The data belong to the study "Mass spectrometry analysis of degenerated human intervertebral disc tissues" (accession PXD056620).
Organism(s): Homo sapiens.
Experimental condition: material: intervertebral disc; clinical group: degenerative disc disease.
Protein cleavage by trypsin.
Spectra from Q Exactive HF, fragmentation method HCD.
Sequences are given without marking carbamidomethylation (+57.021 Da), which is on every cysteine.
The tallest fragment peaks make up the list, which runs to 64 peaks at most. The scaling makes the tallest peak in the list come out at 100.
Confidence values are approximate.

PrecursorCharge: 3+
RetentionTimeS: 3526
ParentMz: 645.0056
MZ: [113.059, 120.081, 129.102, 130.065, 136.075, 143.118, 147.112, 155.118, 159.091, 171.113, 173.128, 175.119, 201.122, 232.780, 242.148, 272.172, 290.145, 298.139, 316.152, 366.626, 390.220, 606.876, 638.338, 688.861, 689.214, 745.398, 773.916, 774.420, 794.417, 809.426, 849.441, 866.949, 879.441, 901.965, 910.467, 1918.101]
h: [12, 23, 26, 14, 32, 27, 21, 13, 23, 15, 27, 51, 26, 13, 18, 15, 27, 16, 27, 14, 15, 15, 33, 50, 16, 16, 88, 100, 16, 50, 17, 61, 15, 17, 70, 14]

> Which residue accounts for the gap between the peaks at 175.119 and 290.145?
gap=115.026; residue=aspartate (D); residue mass=115.027

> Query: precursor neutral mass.
Evaluating 3 × (m/z − 1.00728) gives 1931.995 Da.

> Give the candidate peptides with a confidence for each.
1. LSDAGITPLFLTRQ(deam)EDR 85%

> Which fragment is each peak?
y1 at 175.119, y2 at 290.145, y10(2+) at 638.338, y11(2+) at 688.861, y12(2+) at 745.398, y13(2+) at 773.916, y14(2+) at 809.426, y15(2+) at 866.949, y16(2+) at 910.467, b2 at 201.122, b3 at 316.152, y16-NH3(2+) at 901.965, b3-H2O at 298.139, a2 at 173.128, GI-CO internal at 143.118, GI internal at 171.113, AGI internal at 242.148, imm. F at 120.081, y13(2+) iso1 at 774.420

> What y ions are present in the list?
y1, y2, y10, y11, y12, y13, y14, y15 and y16.

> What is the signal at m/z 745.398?
The ion y12(2+) gives the peak at m/z 745.398; it corresponds to the last 12 residues (ITPLFLTRQEDR), charge 2+.

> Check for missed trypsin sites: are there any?
1 (after R13).